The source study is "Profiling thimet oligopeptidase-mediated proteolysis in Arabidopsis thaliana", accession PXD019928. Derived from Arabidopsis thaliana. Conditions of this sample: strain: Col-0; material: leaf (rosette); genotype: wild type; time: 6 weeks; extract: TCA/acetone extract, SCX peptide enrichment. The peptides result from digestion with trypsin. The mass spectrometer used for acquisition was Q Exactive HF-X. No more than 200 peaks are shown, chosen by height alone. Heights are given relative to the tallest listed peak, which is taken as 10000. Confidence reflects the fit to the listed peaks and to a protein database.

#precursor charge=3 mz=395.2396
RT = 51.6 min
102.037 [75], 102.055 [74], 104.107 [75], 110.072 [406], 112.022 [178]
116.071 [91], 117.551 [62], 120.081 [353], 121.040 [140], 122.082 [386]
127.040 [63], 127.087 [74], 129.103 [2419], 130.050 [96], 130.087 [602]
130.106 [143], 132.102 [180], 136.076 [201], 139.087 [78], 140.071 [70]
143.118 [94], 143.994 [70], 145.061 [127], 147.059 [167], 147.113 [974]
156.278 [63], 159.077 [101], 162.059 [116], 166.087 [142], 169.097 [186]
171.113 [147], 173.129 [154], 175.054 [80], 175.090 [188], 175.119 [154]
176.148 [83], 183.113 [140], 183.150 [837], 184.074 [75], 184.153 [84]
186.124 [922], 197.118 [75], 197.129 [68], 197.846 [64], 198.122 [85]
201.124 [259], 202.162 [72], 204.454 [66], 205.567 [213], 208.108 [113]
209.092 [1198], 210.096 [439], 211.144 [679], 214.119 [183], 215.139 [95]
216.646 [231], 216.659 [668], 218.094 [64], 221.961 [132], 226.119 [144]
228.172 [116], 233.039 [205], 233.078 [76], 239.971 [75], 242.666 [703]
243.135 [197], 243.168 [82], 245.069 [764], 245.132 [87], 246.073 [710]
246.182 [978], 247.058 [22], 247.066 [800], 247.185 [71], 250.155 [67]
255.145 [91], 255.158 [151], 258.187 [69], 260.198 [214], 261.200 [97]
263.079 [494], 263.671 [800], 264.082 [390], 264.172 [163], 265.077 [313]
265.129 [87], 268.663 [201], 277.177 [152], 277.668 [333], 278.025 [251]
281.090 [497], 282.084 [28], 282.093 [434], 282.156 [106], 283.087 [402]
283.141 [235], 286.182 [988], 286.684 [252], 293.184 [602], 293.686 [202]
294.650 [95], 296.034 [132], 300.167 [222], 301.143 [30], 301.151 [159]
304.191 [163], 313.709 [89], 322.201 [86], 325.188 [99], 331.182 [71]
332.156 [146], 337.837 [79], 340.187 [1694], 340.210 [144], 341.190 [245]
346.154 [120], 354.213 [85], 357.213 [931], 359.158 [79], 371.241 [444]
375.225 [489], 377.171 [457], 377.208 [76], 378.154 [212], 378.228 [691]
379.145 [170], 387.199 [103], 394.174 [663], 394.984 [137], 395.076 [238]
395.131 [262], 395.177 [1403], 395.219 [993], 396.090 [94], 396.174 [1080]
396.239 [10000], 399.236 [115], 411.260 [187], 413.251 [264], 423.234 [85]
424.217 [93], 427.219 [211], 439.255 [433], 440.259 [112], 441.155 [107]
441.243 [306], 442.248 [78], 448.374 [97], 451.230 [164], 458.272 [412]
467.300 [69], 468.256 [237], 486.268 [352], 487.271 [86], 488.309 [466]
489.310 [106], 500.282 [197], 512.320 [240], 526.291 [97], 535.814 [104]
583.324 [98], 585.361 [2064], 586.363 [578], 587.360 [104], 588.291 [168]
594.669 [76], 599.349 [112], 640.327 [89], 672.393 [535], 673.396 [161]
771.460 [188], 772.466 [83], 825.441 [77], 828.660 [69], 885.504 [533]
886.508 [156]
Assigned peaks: 102.055: E immonium; 129.103: y1-H2O; 130.087: y1-NH3; 130.106: y1-H2O isotope; 143.118: a2; 147.113: y1; 171.113: b2; 198.122: b4-H2O++; 228.172: y2-H2O; 246.182: y2; 247.185: y2 isotope; 283.141: internal NVS-H2O; 293.184: y5++; 293.686: y5++ isotope; 300.167: internal GKN; 301.151: internal NVS; 340.187: internal PIE; 341.190: internal PIE isotope; 357.213: y3-H2O; 375.225: y3; 399.236: internal GKNV; 413.251: b4; 427.219: internal SPIE; 439.255: internal PIEV; 440.259: internal PIEV isotope; 488.309: y4; 489.310: y4 isotope; 512.320: b5; 535.814: y10++; 585.361: y5; 586.363: y5 isotope; 599.349: b6; 672.393: y6; 673.396: y6 isotope; 771.460: y7; 772.466: y7 isotope; 885.504: y8; 886.508: y8 isotope
Putative peptide: IGKNVSPIEVK
Probability: 99%
Other contenders: none in contention
PTMs: none
Formula: C53H94N14O16
Theoretical neutral mass: 1182.6972 Da
Cleavages seen: 10 of 10
Observed mass: 1182.697 Da
Order taken from the database: none